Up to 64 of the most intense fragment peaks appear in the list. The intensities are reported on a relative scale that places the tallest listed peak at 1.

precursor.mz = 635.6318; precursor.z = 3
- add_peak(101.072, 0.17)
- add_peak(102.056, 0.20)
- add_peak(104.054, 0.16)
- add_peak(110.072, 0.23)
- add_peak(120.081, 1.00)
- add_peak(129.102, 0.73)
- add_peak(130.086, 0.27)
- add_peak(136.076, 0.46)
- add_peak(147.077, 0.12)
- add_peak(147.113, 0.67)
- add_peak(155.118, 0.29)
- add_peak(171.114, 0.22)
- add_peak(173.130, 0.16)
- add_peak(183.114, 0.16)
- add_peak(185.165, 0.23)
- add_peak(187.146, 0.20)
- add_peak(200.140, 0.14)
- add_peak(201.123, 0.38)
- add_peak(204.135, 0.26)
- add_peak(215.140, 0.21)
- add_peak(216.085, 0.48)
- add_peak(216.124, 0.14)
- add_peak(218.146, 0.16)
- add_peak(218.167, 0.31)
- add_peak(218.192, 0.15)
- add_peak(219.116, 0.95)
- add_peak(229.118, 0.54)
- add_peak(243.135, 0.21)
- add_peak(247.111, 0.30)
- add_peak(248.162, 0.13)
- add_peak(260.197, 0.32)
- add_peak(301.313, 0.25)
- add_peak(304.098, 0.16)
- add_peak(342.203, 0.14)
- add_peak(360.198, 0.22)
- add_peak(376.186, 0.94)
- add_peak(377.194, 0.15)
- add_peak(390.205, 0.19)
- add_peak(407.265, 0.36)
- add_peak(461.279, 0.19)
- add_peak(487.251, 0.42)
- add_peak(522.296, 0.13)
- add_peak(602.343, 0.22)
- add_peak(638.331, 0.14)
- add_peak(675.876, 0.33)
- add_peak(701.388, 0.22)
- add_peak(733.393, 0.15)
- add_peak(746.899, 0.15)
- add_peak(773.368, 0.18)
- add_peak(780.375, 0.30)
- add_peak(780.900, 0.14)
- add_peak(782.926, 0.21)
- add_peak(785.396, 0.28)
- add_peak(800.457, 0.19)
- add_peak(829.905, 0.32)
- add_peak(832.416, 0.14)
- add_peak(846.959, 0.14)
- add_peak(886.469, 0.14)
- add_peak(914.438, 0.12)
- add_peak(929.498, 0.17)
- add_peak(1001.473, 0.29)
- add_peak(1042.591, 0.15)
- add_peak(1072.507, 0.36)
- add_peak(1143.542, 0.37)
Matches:
#1 M[+15.9949]VIGMDVAASEFYRDGK - confident, 99%
Intensity explained: 43%
Bonds covered: 10 of 16
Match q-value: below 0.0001
Protein match: Gamma-enolase (Eno2, P17183)
Species: Mus musculus
Order not shown by the fragments: M1-V2, G4-V7, Y13-D15
Annotation:
- 147.11: y1+
- 204.14: y2+
- 638.33: y5+
- 785.40: y6+
- 914.44: y7+
- 1001.47: y8+
- 1072.51: y9+
- 1143.54: y10+
- 773.37: y14++
- 829.91: y15++
- 247.11: b2+
- 360.20: b3+
- 129.10: y1-H2O+
- 130.09: y1-NH3+
- 183.11: b2-CH4SO+
- 219.12: a2+
- 304.10: GMD internal
- 102.06: immonium E
- 104.05: immonium M
- 120.08: immonium F
- 136.08: immonium Y
Likely co-fragmented peptide: VELEVTLPGEGK (2+), giving b2+ 229.12, b3+ 342.20, y5+ 487.25, y7+ 701.39, y8+ 800.46, y9+ 929.50

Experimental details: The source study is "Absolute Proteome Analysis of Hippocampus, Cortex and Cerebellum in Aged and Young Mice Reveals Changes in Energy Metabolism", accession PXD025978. This sample is of Mus musculus origin. Experimental condition: strain: C57BL/10J; extract: SDS lysate, MED FASP LysC and trypsin digest. Digested with trypsin. Acquisition: HCD on Q Exactive HF.